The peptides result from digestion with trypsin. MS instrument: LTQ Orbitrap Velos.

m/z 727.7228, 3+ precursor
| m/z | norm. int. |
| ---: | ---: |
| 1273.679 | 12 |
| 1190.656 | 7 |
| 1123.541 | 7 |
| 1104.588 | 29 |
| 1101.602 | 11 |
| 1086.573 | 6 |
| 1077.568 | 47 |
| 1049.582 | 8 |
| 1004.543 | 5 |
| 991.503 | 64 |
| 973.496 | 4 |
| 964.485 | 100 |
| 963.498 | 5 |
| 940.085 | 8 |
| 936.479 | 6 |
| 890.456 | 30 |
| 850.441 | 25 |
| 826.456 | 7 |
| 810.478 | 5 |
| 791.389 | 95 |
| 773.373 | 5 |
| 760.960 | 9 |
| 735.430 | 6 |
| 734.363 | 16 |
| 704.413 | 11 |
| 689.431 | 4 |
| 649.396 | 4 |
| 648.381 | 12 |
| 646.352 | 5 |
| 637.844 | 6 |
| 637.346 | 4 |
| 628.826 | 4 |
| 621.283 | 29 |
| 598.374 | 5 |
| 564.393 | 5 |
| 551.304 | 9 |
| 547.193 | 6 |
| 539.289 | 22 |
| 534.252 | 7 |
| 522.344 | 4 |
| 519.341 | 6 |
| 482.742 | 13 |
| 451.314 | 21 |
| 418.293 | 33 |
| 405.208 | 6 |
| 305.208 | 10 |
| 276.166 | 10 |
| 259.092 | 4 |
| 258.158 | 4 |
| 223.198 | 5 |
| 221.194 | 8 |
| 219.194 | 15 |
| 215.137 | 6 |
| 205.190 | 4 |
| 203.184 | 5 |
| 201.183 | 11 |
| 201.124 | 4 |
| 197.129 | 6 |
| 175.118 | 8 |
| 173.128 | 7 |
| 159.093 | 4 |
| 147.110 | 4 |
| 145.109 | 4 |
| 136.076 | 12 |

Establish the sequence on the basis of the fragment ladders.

Precursor neutral mass is 2180.147 Da (m/z 727.7228, charge state 3+).

y-ion series, C-terminus onward, starting at 19.018 (water plus a proton):
y1 175.118: +156.100 = R
y2 276.166: +101.048 = T
y3 405.208: +129.042 = maybe E
y4 534.252: +129.044 = E
y5 621.283: +87.031 = S
y6 734.363: +113.080 = L/I
y7 791.389: +57.026 = G
y8 890.456: +99.067 = V
y9 991.503: +101.047 = T
y10 1104.588: +113.085 = L/I
MH+ - last y ion: 1076.57 = a gap that this step does not resolve

b series, N-terminal end first, starting from the mass of a proton (1.007):
b1 418.293: +417.286 = L/I with the terminal +304.21
b2 519.341: +101.048 = T
b3 648.381: +129.040 = E
b5 850.441: +202.060 = perhaps A + M, or D + S (order unknown)
b6 964.485: +114.044 = N
b7 1077.568: +113.083 = L/I
b8 1190.656: +113.088 = L/I

These steps get as far as (itraq8)-LTE[202.060 Da]NLLTVGLSE[129.042 Da]TR, leaving the gaps open. Leu and Ile weigh the same, so both are written L.

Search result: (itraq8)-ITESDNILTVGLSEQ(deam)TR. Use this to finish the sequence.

SD accounts for the 202.060 gap (calc. 202.059).
Q(deam) accounts for the 129.042 gap (calc. 129.043).
Peptide mass: 2180.148 Da (calculated).

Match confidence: 99%
Annotated peaks: 175.118 y1, 276.166 y2, 405.208 y3, 534.252 y4, 621.283 y5, 734.363 y6, 791.389 y7, 890.456 y8, 991.503 y9, 1104.588 y10, 418.293 b1, 519.341 b2, 648.381 b3, 850.441 b5, 964.485 b6, 1077.568 b7, 1190.656 b8, 258.158 y2-H2O, 773.373 y7-H2O, 973.496 y9-H2O, 1086.573 y10-H2O, 1273.679 b9-H2O, 1049.582 a7, 173.128 int(TV-CO), 197.129 int(LT-H2O), 201.124 int(TV), 215.137 int(LT), 259.092 int(EQ(deam))